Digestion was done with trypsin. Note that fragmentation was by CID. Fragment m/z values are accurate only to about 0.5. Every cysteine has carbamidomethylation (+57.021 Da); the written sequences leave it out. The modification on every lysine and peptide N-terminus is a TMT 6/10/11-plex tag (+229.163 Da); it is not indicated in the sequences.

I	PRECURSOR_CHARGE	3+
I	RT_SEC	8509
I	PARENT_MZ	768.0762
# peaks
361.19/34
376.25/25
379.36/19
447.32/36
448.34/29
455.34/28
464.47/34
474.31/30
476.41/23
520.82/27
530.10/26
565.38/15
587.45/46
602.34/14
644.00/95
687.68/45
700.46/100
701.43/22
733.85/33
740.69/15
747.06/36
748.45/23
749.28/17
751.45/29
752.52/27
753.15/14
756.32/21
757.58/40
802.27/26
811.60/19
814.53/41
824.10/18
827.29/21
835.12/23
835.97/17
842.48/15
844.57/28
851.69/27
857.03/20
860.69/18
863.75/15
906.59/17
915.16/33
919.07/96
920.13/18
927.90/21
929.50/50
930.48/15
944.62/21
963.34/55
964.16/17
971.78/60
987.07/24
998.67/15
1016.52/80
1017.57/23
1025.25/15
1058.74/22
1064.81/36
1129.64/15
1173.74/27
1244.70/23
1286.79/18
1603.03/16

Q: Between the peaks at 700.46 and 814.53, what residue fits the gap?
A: It works out to 114.07, which fits asparagine (N) (residue mass 114.04).

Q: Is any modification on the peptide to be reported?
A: No, nothing to report.

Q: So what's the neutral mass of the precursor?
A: The neutral mass is 2301.207 Da, from (m/z − 1.00728) × 3.

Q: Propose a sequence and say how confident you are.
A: VFPALSTLDLSDNPELGER
Reliability: secure

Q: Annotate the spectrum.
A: 361.19: y3, 474.31: y4, 700.46: y6, 814.53: y7, 929.50: y8, 1016.52: y9, 1129.64: y10, 565.38: y10++, 1244.70: y11, 476.41: b2, 757.58: b5, 844.57: b6, 1058.74: b8, 1173.74: b9, 587.45: b9++, 1286.79: b10, 644.00: b10++, 687.68: b11++, 1603.03: b13, 802.27: b13++, 915.16: b15++, 971.78: b16++, 1064.81: b18++, 701.43: y6 13C, 930.48: y8 13C, 1017.57: y9 13C

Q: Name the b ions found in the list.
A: b2, b5, b6, b8, b9, b10, b11, b13, b15, b16 and b18.

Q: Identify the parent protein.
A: Monocyte differentiation antigen CD14 (Cd14, P10810), residues 188 to 206.

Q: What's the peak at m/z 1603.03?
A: The peak at m/z 1603.03 comes from b13, that is, the first 13 residues (VFPALSTLDLSDN), charge 1+.

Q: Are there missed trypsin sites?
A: No missed sites.